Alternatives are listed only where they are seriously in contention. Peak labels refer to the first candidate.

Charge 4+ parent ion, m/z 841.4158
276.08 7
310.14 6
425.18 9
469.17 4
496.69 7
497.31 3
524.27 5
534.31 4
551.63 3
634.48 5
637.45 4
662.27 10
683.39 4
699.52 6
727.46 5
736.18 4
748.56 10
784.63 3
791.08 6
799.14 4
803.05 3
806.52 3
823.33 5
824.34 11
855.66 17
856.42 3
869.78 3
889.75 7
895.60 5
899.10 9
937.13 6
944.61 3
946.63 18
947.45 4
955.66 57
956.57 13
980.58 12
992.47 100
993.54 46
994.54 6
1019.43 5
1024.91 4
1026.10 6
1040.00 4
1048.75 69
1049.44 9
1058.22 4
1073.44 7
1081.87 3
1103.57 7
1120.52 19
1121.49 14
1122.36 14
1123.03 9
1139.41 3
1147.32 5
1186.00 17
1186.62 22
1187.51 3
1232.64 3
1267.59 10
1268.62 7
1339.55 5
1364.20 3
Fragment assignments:
y2 +YK 310.14
y3 +D 425.18
y4 +V 524.27
y8 992.47
y8++ 496.69
y9 +Q 1120.52
y10 +F 1267.59
y10++ 634.48
y11++ +W 727.46
b8 824.34
b11 +VES 1139.41
b13 +AE 1339.55
b16++ +KEI 855.66
b17++ +S 899.10
b18++ +L 955.66
b19++ +W 1048.75
b20++ +F 1122.36
b20+++ 748.56
b21++ +Q 1186.00
b18-H2O++ 946.63
y8 isotope 993.54
y10 isotope 1268.62
Candidates, best first:
1. NIIHGSDSVESAEKEISLWFQPEELVDYK (99%)
PTMs: none
Formula: C151H228N36O51
Share of listed intensity explained: 65%
Bond coverage: 12 of 28
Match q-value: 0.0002

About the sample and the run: Species of origin: Rattus norvegicus. Recorded for this sample: strain: Brown Norway; material: retina. Protease used: trypsin. Tandem mass spectra were obtained on LTQ Orbitrap Velos. Fragments were measured at unit resolution, so match them within 0.5 m/z.